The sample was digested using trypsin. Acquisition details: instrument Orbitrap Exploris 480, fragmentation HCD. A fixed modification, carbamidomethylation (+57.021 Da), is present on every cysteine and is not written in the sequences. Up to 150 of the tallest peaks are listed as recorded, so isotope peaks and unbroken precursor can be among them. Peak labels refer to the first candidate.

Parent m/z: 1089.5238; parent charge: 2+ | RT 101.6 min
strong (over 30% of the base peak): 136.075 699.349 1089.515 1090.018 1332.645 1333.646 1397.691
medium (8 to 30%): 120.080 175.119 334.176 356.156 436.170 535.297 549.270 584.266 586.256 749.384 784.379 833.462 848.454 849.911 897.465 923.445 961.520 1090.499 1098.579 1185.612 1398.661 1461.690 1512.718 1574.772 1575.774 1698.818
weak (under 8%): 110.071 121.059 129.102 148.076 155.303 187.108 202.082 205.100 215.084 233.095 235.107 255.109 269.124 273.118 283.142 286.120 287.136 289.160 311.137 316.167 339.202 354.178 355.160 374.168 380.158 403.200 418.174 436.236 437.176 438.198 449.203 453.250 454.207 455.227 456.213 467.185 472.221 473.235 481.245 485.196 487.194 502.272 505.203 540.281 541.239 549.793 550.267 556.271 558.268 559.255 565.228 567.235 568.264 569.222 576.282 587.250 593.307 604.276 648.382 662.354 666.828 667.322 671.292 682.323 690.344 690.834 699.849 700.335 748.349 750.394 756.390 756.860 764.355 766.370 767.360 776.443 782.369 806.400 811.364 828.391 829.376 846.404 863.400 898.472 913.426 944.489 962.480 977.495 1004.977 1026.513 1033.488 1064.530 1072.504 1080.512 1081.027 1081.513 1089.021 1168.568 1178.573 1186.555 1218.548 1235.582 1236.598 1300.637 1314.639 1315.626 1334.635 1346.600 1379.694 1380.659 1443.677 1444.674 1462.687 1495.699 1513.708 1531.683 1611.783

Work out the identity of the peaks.
1332.645  y12
699.349  b7-H2O
1333.646  y12 isotope
749.384  y6
1574.772  y14
1461.690  y13
549.270  y4
848.454  y7
584.266  PGNSEV internal
1575.774  y14 isotope
356.156  PGNS internal
1443.677  y13-H2O
662.354  y5
1462.687  y13 isotope
487.194  b5-H2O
505.203  b5
287.136  TAN internal
750.394  y6 isotope
485.196  PGNSE internal
418.174  b4
233.095  b2
1064.530  y9
1314.639  y12-H2O
1315.626  y12-NH3
604.276  b6
286.120  b3-H2O
255.109  ANS-H2O internal
587.250  b6-NH3
700.335  b7-NH3
829.376  b8-NH3
977.495  y8
576.282  a6
269.124  PGN internal
666.828  y12^2
273.118  ANS internal
215.084  b2-H2O
374.168  TANS internal
1444.674  y13-H2O isotope
846.404  b8
1178.573  y10
129.102  y1-H2O
1080.512  parent-H2O^2
828.391  b8-H2O
205.100  a2

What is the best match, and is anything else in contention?
MTANSVLEPGNSEVSLICEK (prob. 99%)

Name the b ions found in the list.
b2, b4, b5, b6 and b8.

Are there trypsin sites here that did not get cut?
No site was missed.